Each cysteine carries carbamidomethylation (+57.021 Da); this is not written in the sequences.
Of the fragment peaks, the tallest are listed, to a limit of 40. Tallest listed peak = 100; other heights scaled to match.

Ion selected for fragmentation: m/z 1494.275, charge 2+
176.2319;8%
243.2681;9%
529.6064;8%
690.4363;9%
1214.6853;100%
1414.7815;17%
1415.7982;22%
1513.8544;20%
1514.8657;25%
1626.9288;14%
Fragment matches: {"690.4363": "y6", "1214.6853": "y11", "1414.7815": "y13", "1513.8544": "y14", "1626.9288": "y15", "1514.8657": "y14 M+1"}
Possible peptides:
  AQNQGEGAYEAELIVSIPLQADFIGVVR, low
Measured neutral mass: 2986.535 Da

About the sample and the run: Derived from Homo sapiens. Recorded for this sample: material: retinal pigment epithelium, organelle-enriched fraction; clinical group: early AMD (Minnesota Grading System stage 2). Proteins were subjected to digestion with trypsin. MS instrument: Orbitrap Fusion Lumos.